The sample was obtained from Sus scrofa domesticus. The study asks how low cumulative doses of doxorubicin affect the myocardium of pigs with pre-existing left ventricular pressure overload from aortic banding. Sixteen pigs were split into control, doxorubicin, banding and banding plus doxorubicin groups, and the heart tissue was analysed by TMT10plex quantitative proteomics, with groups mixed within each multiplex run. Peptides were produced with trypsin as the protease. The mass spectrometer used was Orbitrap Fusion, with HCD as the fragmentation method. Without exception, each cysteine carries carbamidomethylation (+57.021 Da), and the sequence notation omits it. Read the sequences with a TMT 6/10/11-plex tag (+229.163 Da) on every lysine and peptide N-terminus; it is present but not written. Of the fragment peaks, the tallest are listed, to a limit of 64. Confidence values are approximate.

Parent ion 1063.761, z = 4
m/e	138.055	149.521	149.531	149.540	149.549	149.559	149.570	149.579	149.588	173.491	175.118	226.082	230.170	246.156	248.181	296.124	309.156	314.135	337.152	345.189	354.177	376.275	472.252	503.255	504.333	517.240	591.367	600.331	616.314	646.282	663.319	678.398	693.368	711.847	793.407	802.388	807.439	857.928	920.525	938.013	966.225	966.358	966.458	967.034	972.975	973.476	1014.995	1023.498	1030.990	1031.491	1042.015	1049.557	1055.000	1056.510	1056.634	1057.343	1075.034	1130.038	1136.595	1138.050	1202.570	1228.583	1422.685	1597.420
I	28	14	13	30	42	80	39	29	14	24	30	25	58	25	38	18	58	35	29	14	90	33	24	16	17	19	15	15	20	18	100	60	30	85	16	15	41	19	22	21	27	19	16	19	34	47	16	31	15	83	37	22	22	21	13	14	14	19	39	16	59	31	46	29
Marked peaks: 175.12 [y1 +R], 246.16 [y2 +A], 472.25 [y4 +PE], 1228.58 [y12], 663.32 [y13^2+ +P], 1422.69 [y14 +P], 711.85 [y14^2+], 616.31 [b3 +EQE], 600.33 [b6^2+ +PEK], 693.37 [b8^2+ +AD], 793.41 [b10^2+ +AE], 857.93 [b11^2+ +E], 972.98 [b13^2+ +TE], 1023.50 [b14^2+ +T], 1138.05 [b16^2+ +TQ], 1202.57 [b17^2+ +E], 296.12 [int. EPS-H2O], 314.14 [int. EPS], 230.17 [whole tag], 973.48 [b13^2+ isotope]
Hits:
#1 EQEPEKADAEETETTQEPSELPPPAEATESAPEAR, probable
Molecular formula: C173[13C]8H285N43[15N]2O72; Share of listed intensity explained: 37%; Backbone bonds with an ion: 15 of 34; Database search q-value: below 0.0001; Order not fixed by the main ion series: E1-E3, P4-K6, A7-D8, A9-E10, T12-E13, T15-Q16, P18-L21, P24-A31, P32-E33